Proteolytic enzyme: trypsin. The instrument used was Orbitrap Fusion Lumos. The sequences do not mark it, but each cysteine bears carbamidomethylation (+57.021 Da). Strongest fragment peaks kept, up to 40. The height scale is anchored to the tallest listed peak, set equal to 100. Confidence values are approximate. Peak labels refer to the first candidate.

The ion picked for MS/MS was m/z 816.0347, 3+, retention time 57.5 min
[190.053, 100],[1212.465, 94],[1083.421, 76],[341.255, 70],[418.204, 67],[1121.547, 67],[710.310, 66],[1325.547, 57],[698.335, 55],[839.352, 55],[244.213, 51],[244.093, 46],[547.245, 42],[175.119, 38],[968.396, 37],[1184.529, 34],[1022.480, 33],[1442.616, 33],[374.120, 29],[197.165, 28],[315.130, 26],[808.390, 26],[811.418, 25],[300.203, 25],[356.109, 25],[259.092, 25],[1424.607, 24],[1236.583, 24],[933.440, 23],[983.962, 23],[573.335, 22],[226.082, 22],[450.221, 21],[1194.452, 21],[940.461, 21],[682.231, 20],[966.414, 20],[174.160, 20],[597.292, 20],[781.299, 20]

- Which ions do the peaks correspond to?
  175.119 (y1 +R), 418.204 (y4 +GGE), 547.245 (y5 +E), 710.310 (y6 +Y), 839.352 (y7 +E), 968.396 (y8 +E), 1083.421 (y9 +D), 1212.465 (y10 +E), 1325.547 (y11 +I), 1424.607 (y12 +V), 341.255 (b3 +KVI), 1022.480 (b8), 1121.547 (b9 +V), 1194.452 (y10-H2O), 226.082 (internal EGG-H2O), 244.093 (internal EGG), 259.092 (internal EE), 356.109 (internal EDE-H2O), 374.120 (internal EDE), 682.231 (internal PTCYC), 781.299 (internal PTCYCV)

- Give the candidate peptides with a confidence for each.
    KVIPTCYCVIEDEEYEGGER (99%)

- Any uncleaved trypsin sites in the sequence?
  1: after K1.

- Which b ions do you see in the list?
  b3, b8 and b9.

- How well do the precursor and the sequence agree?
  The m/z should be 816.0349 in theory, so the error is -0.2 ppm.